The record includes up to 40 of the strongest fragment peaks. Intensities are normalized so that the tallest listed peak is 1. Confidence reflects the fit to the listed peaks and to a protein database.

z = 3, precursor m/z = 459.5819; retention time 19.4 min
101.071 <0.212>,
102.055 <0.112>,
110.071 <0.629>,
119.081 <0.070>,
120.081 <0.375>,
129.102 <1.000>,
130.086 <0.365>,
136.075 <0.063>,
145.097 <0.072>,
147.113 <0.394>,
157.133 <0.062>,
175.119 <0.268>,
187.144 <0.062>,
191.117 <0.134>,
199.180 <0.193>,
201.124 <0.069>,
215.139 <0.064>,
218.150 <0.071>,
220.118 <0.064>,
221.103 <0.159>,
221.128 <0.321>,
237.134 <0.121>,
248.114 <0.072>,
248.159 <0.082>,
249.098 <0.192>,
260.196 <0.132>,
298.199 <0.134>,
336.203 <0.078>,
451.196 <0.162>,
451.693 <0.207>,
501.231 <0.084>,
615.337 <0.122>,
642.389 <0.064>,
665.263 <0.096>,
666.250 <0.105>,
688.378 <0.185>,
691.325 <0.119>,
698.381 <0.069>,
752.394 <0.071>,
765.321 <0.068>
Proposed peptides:
1. QHSSQDVHVVLK	90%
Chemical formula: C59H97N19O19; Bond coverage: 3 of 11; Taxon: Homo sapiens; Precursor neutral mass: 1375.724 Da; Stretches of unproven order: Q1-V7, H8-V10
Assigned peaks: 101.071 a1, 110.071 H immonium, 129.102 y1-H2O, 130.086 y1-NH3, 147.113 y1, 237.134 int(VH), 248.114 b2-H2O, 249.098 b2-NH3, 260.196 y2, 298.199 y5²⁺, 336.203 int(VHV), 451.196 b8-H2O²⁺, 451.693 b8-NH3²⁺, 501.231 b9-NH3²⁺, 665.263 b6-H2O, 666.250 b6-NH3, 765.321 b7-NH3

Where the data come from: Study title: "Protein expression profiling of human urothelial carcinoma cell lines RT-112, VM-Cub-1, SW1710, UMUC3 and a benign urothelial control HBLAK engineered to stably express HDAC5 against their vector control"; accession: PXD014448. The sample originates from Homo sapiens. Conditions of this sample: strain: UM-UC-3; material: cultured cells; genotype: empty vector control; health: urothelial carcinoma; medium: DMEM GlutaMAX with 10% fetal calf serum. Proteins were digested with trypsin. Acquired on Q Exactive with HCD.